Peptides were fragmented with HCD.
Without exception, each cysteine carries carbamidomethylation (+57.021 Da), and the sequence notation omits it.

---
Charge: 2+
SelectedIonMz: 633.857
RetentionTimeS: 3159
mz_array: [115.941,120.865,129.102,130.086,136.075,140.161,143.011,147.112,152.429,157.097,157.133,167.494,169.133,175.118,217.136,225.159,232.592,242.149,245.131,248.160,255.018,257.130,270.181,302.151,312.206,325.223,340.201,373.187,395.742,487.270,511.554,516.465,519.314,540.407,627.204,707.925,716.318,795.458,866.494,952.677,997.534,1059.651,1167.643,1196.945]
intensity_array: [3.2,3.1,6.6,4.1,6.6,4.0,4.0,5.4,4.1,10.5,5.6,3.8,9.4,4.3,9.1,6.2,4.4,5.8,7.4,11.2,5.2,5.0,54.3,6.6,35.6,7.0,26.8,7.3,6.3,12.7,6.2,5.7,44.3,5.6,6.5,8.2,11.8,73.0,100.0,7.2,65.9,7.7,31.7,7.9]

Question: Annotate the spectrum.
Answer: 129.10 [a2+], 130.09 [y1-NH3+], 136.08 [imm. Y], 147.11 [y1+], 157.10 [b2+], 217.14 [int. LM-CO], 245.13 [int. LM], 248.16 [y2+], 270.18 [b3+], 302.15 [int. GLM], 373.19 [int. GLMA], 519.31 [y5+], 795.46 [y7+], 866.49 [y8+], 997.53 [y9+], 1167.64 [y11+]

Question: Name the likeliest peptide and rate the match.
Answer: VGLMAYLGTITK, confident

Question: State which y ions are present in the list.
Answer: y1, y2, y5, y7, y8, y9 and y11.

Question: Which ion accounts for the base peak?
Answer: It is y8+ at m/z 866.494: the last 8 residues (AYLGTITK), charge 1+.

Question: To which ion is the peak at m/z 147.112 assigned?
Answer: It is y1+ at m/z 147.112: the last residue (K), charge 1+.

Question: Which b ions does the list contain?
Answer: b2 and b3.